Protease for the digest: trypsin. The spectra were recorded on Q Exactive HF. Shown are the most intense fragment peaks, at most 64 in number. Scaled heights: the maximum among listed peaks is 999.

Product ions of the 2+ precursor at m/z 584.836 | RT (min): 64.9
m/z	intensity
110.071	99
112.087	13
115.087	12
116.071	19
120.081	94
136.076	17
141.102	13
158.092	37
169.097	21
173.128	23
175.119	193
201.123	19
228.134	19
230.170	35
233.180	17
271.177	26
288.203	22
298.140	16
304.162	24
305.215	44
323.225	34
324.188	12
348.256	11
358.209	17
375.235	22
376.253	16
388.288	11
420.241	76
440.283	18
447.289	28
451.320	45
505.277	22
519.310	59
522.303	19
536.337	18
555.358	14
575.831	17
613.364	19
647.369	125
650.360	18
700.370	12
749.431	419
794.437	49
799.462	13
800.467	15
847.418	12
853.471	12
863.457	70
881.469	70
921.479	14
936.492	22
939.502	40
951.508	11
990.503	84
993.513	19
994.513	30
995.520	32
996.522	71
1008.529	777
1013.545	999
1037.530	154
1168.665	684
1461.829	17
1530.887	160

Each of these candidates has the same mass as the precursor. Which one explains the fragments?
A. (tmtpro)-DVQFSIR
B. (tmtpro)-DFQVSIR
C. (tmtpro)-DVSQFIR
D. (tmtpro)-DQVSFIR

Option A. b and y ions matched: 11 for A, 7 for B, 7 for C and 7 for D.

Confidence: 99%
Ions assigned:
112.087  immonium R-NH3
120.081  immonium F
158.092  y1-NH3
175.119  y1
271.177  y2-NH3
288.203  y2
305.215  cleaved tag
358.209  y3-NH3
375.235  y3
420.241  b1
505.277  y4-NH3
519.310  b2
522.303  y4
575.831  p-H2O^2
647.369  b3
650.360  y5
749.431  y6
794.437  b4
853.471  a5
863.457  b5-H2O
881.469  b5
1168.665  p